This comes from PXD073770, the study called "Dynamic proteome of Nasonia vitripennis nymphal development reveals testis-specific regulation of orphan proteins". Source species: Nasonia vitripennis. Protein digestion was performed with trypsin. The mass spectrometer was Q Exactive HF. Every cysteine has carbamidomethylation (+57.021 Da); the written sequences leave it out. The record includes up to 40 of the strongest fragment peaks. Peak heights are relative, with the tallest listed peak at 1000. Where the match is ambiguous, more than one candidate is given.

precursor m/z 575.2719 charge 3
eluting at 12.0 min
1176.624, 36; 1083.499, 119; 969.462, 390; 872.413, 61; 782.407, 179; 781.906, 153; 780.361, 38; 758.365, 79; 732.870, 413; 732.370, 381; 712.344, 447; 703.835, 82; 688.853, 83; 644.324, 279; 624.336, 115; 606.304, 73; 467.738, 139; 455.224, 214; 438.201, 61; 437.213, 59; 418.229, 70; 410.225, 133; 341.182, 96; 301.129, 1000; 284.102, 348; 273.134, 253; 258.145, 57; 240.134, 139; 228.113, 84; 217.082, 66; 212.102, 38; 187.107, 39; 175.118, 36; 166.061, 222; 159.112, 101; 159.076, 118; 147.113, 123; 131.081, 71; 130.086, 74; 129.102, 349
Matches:
#1 YHPDKNPNNPEAAEK [99%]
Molecular formula: C74H110N22O26
Theoretical neutral mass: 1722.7962 Da
Bond coverage: 9 of 14
Measured neutral mass: 1722.794 Da
Order taken from the database: Y1-H2, P3-D4, P10-E11, A12-E14
Interpreted peaks:
- y1-H2O, 129.102
- y1-NH3, 130.086
- y1, 147.113
- NP internal, 212.102
- y2-H2O, 258.145
- a2, 273.134
- b2, 301.129
- PDK internal, 341.182
- y4, 418.229
- PDKN internal, 455.224
- y11++, 606.304
- y6, 644.324
- y13-NH3++, 703.835
- y13++, 712.344
- y7, 758.365
- y8, 872.413
- y9, 969.462
- y10, 1083.499